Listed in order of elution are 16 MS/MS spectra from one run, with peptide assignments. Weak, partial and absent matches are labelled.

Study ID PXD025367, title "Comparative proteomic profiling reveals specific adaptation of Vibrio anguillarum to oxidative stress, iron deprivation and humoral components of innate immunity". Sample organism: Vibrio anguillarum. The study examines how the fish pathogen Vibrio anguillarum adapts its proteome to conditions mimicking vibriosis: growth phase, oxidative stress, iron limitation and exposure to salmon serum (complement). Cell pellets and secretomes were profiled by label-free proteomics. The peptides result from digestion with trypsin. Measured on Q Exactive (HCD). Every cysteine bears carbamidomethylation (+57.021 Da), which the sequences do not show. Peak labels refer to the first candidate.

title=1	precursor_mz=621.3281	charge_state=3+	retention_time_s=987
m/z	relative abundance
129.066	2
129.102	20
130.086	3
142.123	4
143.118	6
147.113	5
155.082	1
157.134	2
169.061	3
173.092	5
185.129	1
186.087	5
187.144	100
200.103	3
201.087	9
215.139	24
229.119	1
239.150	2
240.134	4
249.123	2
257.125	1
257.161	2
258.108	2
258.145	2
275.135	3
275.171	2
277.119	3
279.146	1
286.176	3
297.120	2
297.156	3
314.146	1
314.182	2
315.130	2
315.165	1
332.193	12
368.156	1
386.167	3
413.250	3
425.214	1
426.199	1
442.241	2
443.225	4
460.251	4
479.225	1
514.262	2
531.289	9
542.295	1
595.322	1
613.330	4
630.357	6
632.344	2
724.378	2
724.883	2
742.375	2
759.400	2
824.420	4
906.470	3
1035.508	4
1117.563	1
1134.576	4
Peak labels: 147.113 [y1 +K], 275.171 [y2 +Q], 332.193 [y3 +G], 460.251 [y4 +Q], 531.289 [y5 +A], 630.357 [y6 +V], 759.400 [y7 +E], 906.470 [y8 +F], 1035.508 [y9 +E], 1134.576 [y10 +V], 724.378 [y13 2+ +GQK], 824.420 [y15 2+ +AE], 215.139 [b2 +TL], 286.176 [b3 +A], 129.102 [y1-H2O], 130.086 [y1-NH3], 257.161 [y2-H2O], 258.145 [y2-NH3], 314.182 [y3-H2O], 315.165 [y3-NH3], 442.241 [y4-H2O], 443.225 [y4-NH3], 514.262 [y5-NH3], 613.330 [y6-NH3], 742.375 [y7-NH3], 187.144 [a2], 157.134 [internal LA-CO], 173.092 [internal AE-CO], 185.129 [internal LA], 186.087 [internal GQ], 200.103 [internal AQ], 201.087 [internal AE], 229.119 [internal VE], 249.123 [internal EF-CO], 257.125 [internal AQG], 258.108 [internal AEG], 277.119 [internal EF], 297.120 [internal EGQ-H2O], 314.146 [internal QGQ], 315.130 [internal EGQ], 386.167 [internal AEGQ], 413.250 [internal GQKV], 724.883 [y13 2+ 13C]
Leading candidate: TLAEGQKVEFEVAQGQK [0.99]
Mods: none; Backbone bonds with an ion: 13 of 16; Taxon: Vibrio anguillarum

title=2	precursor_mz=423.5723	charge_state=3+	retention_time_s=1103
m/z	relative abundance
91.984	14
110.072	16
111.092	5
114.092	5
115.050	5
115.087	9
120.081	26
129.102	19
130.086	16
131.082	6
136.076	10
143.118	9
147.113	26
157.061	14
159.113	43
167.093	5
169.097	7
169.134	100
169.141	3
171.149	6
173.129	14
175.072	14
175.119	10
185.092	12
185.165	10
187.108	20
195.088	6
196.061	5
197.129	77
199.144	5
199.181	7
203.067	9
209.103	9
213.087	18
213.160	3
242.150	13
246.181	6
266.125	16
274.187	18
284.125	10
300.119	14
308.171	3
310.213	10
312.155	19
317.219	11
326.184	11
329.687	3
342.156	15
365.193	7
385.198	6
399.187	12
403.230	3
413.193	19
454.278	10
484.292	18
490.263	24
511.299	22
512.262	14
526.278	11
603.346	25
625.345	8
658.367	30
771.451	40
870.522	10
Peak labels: 147.113 [y1 +K], 246.181 [y2 +V], 317.219 [y3 +A], 159.113 [y3 2+], 454.278 [y4 +H], 511.299 [y5 +G], 658.367 [y6 +F], 329.687 [y6 2+], 771.451 [y7 +I], 870.522 [y8 +V], 484.292 [y9 2+ +P], 187.108 [b2 +VS], 399.187 [b4 +DP], 512.262 [b10 2+], 129.102 [y1-H2O], 130.086 [y1-NH3], 169.097 [b2-H2O], 284.125 [b3-H2O], 266.125 [internal GHA], 300.119 [internal SDP], 308.171 [internal HAV], 310.213 [internal PVI], 312.155 [internal DPV], 342.156 [internal FGH], 365.193 [internal GHAV], 413.193 [internal FGHA], 110.072 [immonium H], 120.081 [immonium F]
Leading candidate: VSDPVIFGHAVK [0.99]
Mods: none; Backbone bonds with an ion: 10 of 11

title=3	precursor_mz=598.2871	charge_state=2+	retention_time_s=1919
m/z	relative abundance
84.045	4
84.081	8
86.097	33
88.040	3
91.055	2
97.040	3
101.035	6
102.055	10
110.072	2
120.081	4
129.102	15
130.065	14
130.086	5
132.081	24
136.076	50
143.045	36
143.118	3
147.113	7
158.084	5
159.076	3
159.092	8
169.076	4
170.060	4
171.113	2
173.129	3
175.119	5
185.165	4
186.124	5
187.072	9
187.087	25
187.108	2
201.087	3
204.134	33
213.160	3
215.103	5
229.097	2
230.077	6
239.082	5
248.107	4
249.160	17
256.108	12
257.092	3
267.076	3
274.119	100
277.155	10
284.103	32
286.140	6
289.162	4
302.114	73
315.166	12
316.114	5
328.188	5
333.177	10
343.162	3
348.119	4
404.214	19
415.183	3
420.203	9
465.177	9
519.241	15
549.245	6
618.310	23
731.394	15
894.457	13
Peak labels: 147.113 [y1 +K], 204.134 [y2 +G], 333.177 [y3 +E], 404.214 [y4 +A], 519.241 [y5 +D], 618.310 [y6 +V], 731.394 [y7 +I], 894.457 [y8 +Y], 302.114 [b2 +DW], 465.177 [b3 +Y], 129.102 [y1-H2O], 130.086 [y1-NH3], 186.124 [y2-H2O], 187.108 [y2-NH3], 315.166 [y3-H2O], 284.103 [b2-H2O], 88.040 [a1], 274.119 [a2], 159.076 [internal DA-CO], 185.165 [internal IV-CO], 187.072 [internal DA], 201.087 [internal AE], 213.160 [internal IV], 215.103 [internal VD], 249.160 [internal YI-CO], 277.155 [internal YI], 286.140 [internal VDA], 316.114 [internal DAE], 328.188 [internal IVD], 415.183 [internal VDAE], 84.045 [immonium E-H2O], 84.081 [immonium K-NH3], 86.097 [immonium L/I], 102.055 [immonium E], 136.076 [immonium Y], 159.092 [immonium W]
Leading candidate: DWYIVDAEGK [0.99]
Mods: none; Backbone bonds with an ion: 8 of 9; Taxon: Vibrio anguillarum

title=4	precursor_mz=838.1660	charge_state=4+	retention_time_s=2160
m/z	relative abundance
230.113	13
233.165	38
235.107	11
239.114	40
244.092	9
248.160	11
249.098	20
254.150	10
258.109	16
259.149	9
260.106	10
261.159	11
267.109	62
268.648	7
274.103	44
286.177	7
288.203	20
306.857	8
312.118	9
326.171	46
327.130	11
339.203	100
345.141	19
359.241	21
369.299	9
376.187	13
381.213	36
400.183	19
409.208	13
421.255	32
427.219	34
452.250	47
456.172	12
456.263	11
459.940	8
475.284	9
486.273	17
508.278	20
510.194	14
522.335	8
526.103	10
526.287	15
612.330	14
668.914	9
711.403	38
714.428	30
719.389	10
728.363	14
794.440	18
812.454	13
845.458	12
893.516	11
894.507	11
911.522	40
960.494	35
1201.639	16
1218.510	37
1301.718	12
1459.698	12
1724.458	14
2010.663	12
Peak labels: 381.213 [y3 +YAK], 452.250 [y4 +A], 728.363 [y6 +FE], 1218.510 [y11], 711.403 [b7], 812.454 [b8 +T], 911.522 [b9 +V], 456.263 [b9 2+], 794.440 [b8-H2O], 893.516 [b9-H2O], 326.171 [internal PVE], 339.203 [internal PQI], 376.187 [internal FID], 427.219 [internal PVET], 486.273 [internal PQIF], 510.194 [internal DQEH], 526.287 [internal PVETV]
Leading candidate: TVGKPVETVPQIFIDQEHIGGCTDFEAYAK [0.60]

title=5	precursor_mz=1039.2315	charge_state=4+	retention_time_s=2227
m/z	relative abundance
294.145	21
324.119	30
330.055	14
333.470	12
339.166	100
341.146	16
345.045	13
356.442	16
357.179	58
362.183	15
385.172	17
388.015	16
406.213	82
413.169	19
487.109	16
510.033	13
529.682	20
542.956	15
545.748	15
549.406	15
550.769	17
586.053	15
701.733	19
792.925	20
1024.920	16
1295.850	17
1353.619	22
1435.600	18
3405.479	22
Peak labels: 406.213 [y3 +MQK], 357.179 [b3 +EIN], 339.166 [b3-H2O], 341.146 [internal NPE], 413.169 [internal PEGE]
Leading candidate: EINPEGETFNPELHQAMSIQESPDHEPNTVMFVMQK [0.60]

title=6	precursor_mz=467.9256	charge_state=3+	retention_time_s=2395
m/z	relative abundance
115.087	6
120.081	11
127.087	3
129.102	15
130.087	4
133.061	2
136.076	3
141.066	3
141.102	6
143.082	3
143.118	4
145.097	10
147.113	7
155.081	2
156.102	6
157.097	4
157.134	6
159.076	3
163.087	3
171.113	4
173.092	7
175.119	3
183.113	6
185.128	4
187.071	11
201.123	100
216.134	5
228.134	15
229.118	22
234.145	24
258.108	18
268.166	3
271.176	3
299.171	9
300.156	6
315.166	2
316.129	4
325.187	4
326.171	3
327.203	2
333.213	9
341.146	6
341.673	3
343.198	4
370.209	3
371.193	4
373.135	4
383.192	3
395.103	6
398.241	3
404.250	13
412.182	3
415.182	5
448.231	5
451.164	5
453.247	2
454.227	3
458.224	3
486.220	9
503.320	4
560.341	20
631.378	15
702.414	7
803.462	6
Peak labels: 147.113 [y1 +K], 234.145 [y2 +S], 333.213 [y3 +V], 404.250 [y4 +A], 503.320 [y5 +V], 560.341 [y6 +G], 631.378 [y7 +A], 702.414 [y8 +A], 803.462 [y9 +T], 229.118 [b2 +DI], 300.156 [b3 +A], 415.182 [b4 +D], 486.220 [b5 +A], 129.102 [y1-H2O], 130.087 [y1-NH3], 216.134 [y2-H2O], 343.198 [y8-NH3 2+], 201.123 [a2], 458.224 [a5], 115.087 [internal AA-CO], 143.082 [internal AA], 143.118 [internal VA-CO], 145.097 [internal TA-CO], 155.081 [internal TA-H2O], 157.097 [internal GV], 157.134 [internal IA-CO], 159.076 [internal AD-CO], 171.113 [internal VA], 173.092 [internal TA], 185.128 [internal IA], 187.071 [internal AD], 228.134 [internal AGV], 258.108 [internal ADA], 299.171 [internal AAGV], 327.203 [internal GVAV], 371.193 [internal IADA]
Leading candidate: DIADAITAAGVAVSK [0.99]
Mods: none; Backbone bonds with an ion: 13 of 14; Taxon: Vibrio anguillarum

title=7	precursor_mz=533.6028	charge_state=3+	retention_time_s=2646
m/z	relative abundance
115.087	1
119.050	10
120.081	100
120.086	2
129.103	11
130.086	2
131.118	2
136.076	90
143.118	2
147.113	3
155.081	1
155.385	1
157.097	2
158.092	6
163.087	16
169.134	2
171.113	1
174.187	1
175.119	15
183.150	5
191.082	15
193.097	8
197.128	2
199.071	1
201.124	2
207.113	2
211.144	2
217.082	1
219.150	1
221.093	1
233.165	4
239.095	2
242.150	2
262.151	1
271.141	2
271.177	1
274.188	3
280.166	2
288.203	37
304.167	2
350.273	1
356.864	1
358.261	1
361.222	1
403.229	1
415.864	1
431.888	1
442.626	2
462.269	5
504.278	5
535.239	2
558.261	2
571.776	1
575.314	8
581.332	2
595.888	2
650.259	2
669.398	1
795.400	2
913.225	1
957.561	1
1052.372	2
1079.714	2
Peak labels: 175.119 [y1 +R], 288.203 [y2 +L], 403.229 [y3 +D], 504.278 [y4 +T], 575.314 [y5 +A], 795.400 [y7 +GY], 197.128 [b2 +VP], 158.092 [y1-NH3], 271.177 [y2-NH3], 169.134 [a2], 183.150 [internal PL-CO], 193.097 [internal GY-CO], 199.071 [internal SE-H2O], 201.124 [internal LS], 211.144 [internal PL], 217.082 [internal SE], 221.093 [internal GY], 558.261 [internal PLSEM], 120.081 [immonium F], 136.076 [immonium Y]
Leading candidate: VPLSEMFGYATDLR [0.99]
Mods: none; Backbone bonds with an ion: 7 of 13; Taxon: Vibrio anguillarum

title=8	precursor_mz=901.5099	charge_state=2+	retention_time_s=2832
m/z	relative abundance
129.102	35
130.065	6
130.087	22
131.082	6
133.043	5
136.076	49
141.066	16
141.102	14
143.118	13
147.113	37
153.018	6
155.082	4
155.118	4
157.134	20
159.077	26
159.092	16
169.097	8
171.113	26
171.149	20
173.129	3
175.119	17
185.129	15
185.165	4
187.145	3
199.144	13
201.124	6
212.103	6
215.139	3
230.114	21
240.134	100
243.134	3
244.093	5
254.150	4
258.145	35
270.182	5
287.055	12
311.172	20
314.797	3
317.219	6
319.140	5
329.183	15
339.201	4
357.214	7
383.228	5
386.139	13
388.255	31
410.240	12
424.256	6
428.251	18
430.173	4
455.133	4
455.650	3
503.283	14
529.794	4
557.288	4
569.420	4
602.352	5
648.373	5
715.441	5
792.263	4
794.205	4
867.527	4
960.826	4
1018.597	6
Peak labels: 147.113 [y1 +K], 317.219 [y3 +GL], 388.255 [y4 +A], 503.283 [y5 +D], 602.352 [y6 +V], 715.441 [y7 +L], 1018.597 [y10 +GFV], 159.077 [b2 +GT], 258.145 [b3 +V], 357.214 [b4 +V], 428.251 [b5 +A], 129.102 [y1-H2O], 130.087 [y1-NH3], 141.066 [b2-H2O], 240.134 [b3-H2O], 339.201 [b4-H2O], 410.240 [b5-H2O], 131.082 [a2], 143.118 [internal VA-CO], 157.134 [internal AI-CO], 171.113 [internal VA], 171.149 [internal VV-CO], 173.129 [internal TV-CO], 185.129 [internal AI], 199.144 [internal VV], 201.124 [internal TV], 215.139 [internal IE-CO], 243.134 [internal IE], 244.093 [internal EN], 270.182 [internal VVA], 319.140 [internal NGF]
Leading candidate: GTVVAIENGFVLVDAGLK [0.99]
Mods: none; Backbone bonds with an ion: 11 of 17; Taxon: Vibrio anguillarum

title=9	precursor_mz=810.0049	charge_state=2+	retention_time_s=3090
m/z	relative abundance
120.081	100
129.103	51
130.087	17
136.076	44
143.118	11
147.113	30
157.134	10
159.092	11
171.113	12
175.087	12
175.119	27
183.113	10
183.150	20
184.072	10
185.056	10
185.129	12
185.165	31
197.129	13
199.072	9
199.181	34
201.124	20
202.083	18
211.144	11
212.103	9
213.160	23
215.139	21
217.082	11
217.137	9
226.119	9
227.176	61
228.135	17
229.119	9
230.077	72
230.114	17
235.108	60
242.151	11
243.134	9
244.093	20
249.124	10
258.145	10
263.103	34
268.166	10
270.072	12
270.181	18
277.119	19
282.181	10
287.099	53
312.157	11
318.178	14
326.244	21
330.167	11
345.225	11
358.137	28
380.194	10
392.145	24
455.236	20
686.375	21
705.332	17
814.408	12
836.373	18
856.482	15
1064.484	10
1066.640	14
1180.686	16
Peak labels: 175.119 [y1 +R], 345.225 [y3 +GL], 1066.640 [y10], 1180.686 [y11 +N], 227.176 [b2 +IL], 326.244 [b3 +V], 199.181 [a2]
Leading candidate: ILVLNGPNLNLLGLR [0.90]
Mods: none; Backbone bonds with an ion: 6 of 14; Taxon: Vibrio anguillarum

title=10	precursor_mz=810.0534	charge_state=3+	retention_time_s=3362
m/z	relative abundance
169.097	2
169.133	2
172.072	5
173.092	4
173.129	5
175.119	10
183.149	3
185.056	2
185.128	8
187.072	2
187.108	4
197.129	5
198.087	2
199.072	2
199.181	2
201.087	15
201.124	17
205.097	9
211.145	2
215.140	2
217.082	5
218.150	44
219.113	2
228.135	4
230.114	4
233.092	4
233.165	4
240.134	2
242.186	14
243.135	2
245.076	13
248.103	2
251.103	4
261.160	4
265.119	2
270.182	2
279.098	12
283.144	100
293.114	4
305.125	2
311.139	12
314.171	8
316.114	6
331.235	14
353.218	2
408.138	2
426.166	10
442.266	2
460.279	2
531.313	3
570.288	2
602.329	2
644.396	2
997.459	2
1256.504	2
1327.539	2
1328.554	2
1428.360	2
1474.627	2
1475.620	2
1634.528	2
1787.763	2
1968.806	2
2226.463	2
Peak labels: 218.150 [y2 +KA], 331.235 [y3 +I], 460.279 [y4 +E], 531.313 [y5 +A], 644.396 [y6 +L], 311.139 [b2 +FY], 426.166 [b3 +D], 201.124 [y2-NH3], 442.266 [y4-H2O], 283.144 [a2], 173.092 [internal EA-CO], 185.128 [internal LA], 187.072 [internal AD], 201.087 [internal EA], 215.140 [internal EI-CO], 217.082 [internal DE-CO], 219.113 [internal AF], 233.165 [internal FL-CO], 242.186 [internal IK], 243.135 [internal EI], 245.076 [internal DE], 251.103 [internal YD-CO], 261.160 [internal FL], 279.098 [internal YD], 314.171 [internal LAE], 316.114 [internal DEA], 408.138 [internal YDE]
Leading candidate: FYDEADYIRDYDAFLAEIKA [0.90]
Mods: none; Backbone bonds with an ion: 7 of 19

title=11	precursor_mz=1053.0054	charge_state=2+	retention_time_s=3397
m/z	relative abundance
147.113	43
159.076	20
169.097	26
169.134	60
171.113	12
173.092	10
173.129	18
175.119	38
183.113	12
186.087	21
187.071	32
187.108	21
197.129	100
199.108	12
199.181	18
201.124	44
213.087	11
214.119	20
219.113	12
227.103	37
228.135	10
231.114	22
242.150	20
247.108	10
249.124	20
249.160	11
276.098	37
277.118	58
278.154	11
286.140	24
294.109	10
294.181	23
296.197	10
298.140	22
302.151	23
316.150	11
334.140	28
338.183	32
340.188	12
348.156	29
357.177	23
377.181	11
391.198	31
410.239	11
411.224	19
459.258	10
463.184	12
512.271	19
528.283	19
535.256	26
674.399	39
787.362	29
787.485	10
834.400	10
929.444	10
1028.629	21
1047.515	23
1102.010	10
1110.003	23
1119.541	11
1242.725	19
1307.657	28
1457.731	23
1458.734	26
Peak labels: 147.113 [y1 +K], 294.181 [y2 +F], 528.283 [y4 +AY], 787.362 [y7 +GSD], 1047.515 [y9 +FL], 1457.731 [y13], 187.071 [b2 +DA], 334.140 [b3 +F], 463.184 [b4 +E], 159.076 [a2], 1458.734 [y13 13C]
Leading candidate: DAFEANPEIAFLGSDAYFK [0.90]
Mods: none; Backbone bonds with an ion: 9 of 18; Taxon: Vibrio anguillarum

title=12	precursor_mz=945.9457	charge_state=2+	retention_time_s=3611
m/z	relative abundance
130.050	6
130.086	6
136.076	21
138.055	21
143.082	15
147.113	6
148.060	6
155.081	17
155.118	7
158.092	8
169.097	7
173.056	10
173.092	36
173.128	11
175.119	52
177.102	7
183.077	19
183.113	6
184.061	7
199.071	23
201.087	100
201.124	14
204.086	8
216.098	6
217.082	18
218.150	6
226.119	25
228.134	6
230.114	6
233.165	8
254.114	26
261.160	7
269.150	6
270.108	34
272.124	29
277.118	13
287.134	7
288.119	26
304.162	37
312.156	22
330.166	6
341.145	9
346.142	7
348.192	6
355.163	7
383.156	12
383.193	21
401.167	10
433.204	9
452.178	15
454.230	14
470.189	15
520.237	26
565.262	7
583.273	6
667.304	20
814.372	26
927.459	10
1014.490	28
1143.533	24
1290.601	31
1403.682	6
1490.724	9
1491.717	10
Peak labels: 175.119 [y1 +R], 304.162 [y2 +E], 433.204 [y3 +E], 520.237 [y4 +S], 667.304 [y5 +F], 814.372 [y6 +F], 927.459 [y7 +L], 1014.490 [y8 +S], 1143.533 [y9 +E], 1290.601 [y10 +F], 1403.682 [y11 +L], 1490.724 [y12 +S], 201.087 [b2 +EA], 272.124 [b3 +A], 401.167 [b4 +E], 158.092 [y1-NH3], 287.134 [y2-NH3], 183.077 [b2-H2O], 254.114 [b3-H2O], 383.156 [b4-H2O], 470.189 [b5-H2O], 583.273 [b6-H2O], 173.092 [a2], 143.082 [internal AA], 173.128 [internal SL-CO], 183.113 [internal SL-H2O], 199.071 [internal ES-H2O], 201.124 [internal SL], 217.082 [internal ES], 233.165 [internal LF-CO], 261.160 [internal LF], 270.108 [internal AES-H2O], 277.118 [internal FE], 288.119 [internal AES], 312.156 [internal ESL-H2O], 330.166 [internal ESL], 348.192 [internal SLF], 1491.717 [y12 13C]
Leading candidate: EAAESLFESLFFSEER [0.99]
Mods: none; Backbone bonds with an ion: 14 of 15; Taxon: Vibrio anguillarum

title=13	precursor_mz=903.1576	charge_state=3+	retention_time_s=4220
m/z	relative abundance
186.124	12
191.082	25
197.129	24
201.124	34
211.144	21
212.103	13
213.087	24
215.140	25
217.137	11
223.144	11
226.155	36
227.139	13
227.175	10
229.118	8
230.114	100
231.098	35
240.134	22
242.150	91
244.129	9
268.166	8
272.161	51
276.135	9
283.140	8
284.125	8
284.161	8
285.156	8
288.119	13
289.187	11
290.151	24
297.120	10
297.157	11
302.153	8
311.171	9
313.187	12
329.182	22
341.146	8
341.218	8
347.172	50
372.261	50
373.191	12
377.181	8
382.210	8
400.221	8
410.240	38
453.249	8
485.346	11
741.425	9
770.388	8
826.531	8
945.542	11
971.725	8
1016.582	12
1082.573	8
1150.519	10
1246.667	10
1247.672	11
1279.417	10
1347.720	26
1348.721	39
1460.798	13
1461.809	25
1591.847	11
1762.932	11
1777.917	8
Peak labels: 372.261 [y3 +PKK], 485.346 [y4 +L], 945.542 [y8], 1016.582 [y9 +A], 1246.667 [y11 +TE], 1347.720 [y12 +T], 1460.798 [y13 +I], 1591.847 [y14 +M], 272.161 [b3 +SAL], 400.221 [b4 +Q], 1762.932 [b18], 382.210 [b4-H2O], 1247.672 [y11 13C], 1348.721 [y12 13C]
Leading candidate: SALQFAASVAGLMITTEAMVTELPKK [0.90]
Mods: none; Backbone bonds with an ion: 10 of 25; Taxon: Vibrio anguillarum

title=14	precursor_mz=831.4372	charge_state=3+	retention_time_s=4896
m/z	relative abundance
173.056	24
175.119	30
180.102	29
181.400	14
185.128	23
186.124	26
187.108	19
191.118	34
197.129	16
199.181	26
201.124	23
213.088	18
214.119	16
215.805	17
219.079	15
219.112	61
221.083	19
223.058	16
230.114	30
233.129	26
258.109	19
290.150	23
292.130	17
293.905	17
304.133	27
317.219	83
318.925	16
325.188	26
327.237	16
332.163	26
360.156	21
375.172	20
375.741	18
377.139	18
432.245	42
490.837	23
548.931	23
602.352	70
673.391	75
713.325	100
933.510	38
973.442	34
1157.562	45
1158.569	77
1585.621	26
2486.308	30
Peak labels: 317.219 [y3 +GIK], 432.245 [y4 +D], 602.352 [y6 +GL], 673.391 [y7 +A], 933.510 [y9 +LM[+15.9949]], 360.156 [b3 +FPD], 713.325 [b7], 973.442 [b9 +PY], 1157.562 [b11 +LA], 332.163 [a3], 290.150 [internal AFA]
Leading candidate: FPDPAANPYLAFAALLM[+15.9949]AGLDGIK [0.90]
Mods: oxidation on M17; Backbone bonds with an ion: 9 of 23

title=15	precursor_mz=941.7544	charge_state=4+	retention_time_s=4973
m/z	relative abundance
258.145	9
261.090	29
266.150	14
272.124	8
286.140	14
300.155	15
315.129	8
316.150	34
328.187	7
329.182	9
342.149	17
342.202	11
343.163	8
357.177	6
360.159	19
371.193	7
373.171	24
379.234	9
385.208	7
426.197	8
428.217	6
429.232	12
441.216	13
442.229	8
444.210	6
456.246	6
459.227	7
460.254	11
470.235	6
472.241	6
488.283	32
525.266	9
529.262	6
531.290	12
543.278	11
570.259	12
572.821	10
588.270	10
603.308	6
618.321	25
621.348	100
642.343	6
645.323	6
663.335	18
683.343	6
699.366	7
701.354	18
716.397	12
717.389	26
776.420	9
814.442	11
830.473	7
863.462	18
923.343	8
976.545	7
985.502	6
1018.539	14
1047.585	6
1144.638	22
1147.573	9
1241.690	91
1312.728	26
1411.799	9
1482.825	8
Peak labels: 488.283 [y4], 603.308 [y5 +D], 716.397 [y6 +I], 863.462 [y7 +F], 976.545 [y8 +L], 1047.585 [y9 +A], 1144.638 [y10 +P], 572.821 [y10 2+], 1241.690 [y11 +P], 621.348 [y11 2+], 1312.728 [y12 +A], 1411.799 [y13 +V], 1482.825 [y14 +A], 261.090 [b2 +EM], 360.159 [b3 +V], 459.227 [b4 +V], 588.270 [b5 +E], 701.354 [b6 +L], 814.442 [b7 +L], 985.502 [b9 +NG], 699.366 [y6-NH3], 342.149 [b3-H2O], 441.216 [b4-H2O], 570.259 [b5-H2O], 683.343 [b6-H2O], 258.145 [internal GVT], 266.150 [internal APP], 272.124 [internal GVD], 286.140 [internal EGV], 300.155 [internal LEG], 315.129 [internal NAE], 328.187 [internal VVE], 342.202 [internal VEL], 371.193 [internal GVDV], 373.171 [internal TGVD], 379.234 [internal PPAL], 385.208 [internal VDVA], 428.217 [internal LNAE]
Leading candidate: EMVVELLNGLNAELEGVTGVDVAVAPPALFIDLAER [0.99]
Mods: none; Backbone bonds with an ion: 18 of 35; Taxon: Vibrio anguillarum

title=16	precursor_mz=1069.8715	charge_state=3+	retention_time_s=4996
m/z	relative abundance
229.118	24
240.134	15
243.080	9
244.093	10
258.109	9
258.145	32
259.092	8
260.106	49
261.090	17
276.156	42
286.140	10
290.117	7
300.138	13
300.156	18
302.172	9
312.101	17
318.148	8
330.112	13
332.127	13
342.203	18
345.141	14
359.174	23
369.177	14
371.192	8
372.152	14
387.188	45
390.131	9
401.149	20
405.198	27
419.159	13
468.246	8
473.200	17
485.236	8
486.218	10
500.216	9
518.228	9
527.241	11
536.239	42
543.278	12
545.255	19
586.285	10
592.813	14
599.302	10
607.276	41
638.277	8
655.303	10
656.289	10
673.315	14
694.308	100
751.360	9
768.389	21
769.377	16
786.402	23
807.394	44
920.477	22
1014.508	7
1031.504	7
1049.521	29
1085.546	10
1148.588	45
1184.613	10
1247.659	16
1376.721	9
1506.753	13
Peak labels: 276.156 [y2 +EK], 405.198 [y3 +E], 536.239 [y4 +M], 607.276 [y5 +A], 694.308 [y6 +S], 807.394 [y7 +I], 920.477 [y8 +L], 1049.521 [y9 +E], 1148.588 [y10 +V], 1247.659 [y11 +V], 1506.753 [y13 +MQ], 302.172 [b3 +SIT], 545.255 [b5 +NE], 673.315 [b6 +Q], 786.402 [b7 +I], 1014.508 [b9 +LD], 1085.546 [b10 +A], 1184.613 [b11 +V], 258.145 [y2-H2O], 387.188 [y3-H2O], 518.228 [y4-H2O], 260.106 [y4-NH3 2+], 1031.504 [y9-H2O], 527.241 [b5-H2O], 655.303 [b6-H2O], 656.289 [b6-NH3], 768.389 [b7-H2O], 769.377 [b7-NH3], 229.118 [internal LD], 243.080 [internal EM-H2O], 244.093 [internal NE], 258.109 [internal EQ], 259.092 [internal EE], 261.090 [internal EM], 286.140 [internal DAV], 290.117 [internal SAM], 300.138 [internal MSV-H2O], 300.156 [internal LDA], 318.148 [internal MSV], 332.127 [internal AEM], 342.203 [internal ILD], 345.141 [internal TNE], 359.174 [internal VMQ], 371.192 [internal EQI], 372.152 [internal NEQ], 390.131 [internal MEE], 419.159 [internal AEMS], 473.200 [internal TNEQ], 485.236 [internal NEQI]
Leading candidate: SITNEQILDAVAEMSVMQVVELISAMEEK [0.99]
Mods: none; Backbone bonds with an ion: 18 of 28; Taxon: Vibrio anguillarum